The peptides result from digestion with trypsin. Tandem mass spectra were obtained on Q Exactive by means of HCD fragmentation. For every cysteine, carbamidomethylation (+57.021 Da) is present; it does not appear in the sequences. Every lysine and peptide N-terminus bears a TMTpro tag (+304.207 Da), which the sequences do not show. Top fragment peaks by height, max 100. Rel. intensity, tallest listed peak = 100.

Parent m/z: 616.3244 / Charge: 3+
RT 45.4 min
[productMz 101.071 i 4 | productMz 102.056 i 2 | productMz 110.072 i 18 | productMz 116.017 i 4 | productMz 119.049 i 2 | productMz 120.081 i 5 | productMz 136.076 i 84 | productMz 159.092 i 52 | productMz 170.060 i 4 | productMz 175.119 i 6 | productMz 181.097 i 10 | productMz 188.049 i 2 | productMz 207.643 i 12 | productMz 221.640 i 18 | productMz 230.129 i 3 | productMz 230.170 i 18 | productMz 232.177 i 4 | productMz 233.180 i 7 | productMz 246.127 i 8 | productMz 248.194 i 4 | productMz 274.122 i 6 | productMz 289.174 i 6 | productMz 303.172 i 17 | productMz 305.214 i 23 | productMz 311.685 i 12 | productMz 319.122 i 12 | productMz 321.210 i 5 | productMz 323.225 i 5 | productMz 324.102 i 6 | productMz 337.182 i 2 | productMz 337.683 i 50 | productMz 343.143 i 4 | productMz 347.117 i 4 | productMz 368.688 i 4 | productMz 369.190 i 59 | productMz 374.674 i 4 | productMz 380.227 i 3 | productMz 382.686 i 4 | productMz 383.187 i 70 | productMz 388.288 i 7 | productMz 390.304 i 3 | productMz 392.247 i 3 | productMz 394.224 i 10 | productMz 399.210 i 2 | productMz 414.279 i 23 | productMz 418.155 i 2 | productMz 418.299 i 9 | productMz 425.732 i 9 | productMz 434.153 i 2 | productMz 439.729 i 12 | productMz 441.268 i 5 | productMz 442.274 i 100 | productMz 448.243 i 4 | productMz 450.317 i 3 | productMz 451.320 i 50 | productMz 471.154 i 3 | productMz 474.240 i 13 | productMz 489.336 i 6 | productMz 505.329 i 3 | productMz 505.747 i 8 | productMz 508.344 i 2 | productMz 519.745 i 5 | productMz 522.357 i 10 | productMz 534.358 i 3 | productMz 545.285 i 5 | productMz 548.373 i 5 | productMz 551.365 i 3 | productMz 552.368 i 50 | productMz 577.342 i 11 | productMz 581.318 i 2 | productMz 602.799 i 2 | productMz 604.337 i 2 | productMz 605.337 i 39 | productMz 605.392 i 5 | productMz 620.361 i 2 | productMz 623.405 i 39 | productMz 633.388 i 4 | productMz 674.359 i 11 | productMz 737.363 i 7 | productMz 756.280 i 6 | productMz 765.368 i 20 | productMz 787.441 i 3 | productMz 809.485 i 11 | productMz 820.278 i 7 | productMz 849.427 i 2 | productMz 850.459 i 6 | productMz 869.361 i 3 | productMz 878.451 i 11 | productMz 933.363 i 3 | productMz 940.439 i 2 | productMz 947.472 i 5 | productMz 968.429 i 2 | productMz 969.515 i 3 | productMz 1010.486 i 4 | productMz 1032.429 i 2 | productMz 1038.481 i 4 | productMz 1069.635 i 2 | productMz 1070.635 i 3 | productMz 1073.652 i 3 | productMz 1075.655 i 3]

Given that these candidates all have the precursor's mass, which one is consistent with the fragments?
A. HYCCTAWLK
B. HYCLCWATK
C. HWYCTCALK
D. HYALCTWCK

Answer: B (HYCLCWATK).

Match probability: 99%
Annotated peaks:
442.274	b1
136.076	imm(Y)
383.187	b3^2
159.092	imm(W)
552.368	y2
451.320	y1
623.405	y3
605.337	b2
414.279	a1
305.214	tag ion
765.368	b3
221.640	b1^2
110.072	imm(H)
303.172	b2^2
319.122	internal CW-CO
439.729	b4^2
809.485	y4
577.342	a2
878.451	b4
246.127	internal CL-CO
850.459	a4
274.122	internal CL
324.102	internal YC
519.745	b5^2
605.392	y3-H2O
347.117	internal CW
1038.481	b5
1010.486	a5
969.515	y5
534.358	y2-H2O
434.153	internal CLC
418.155	internal CWA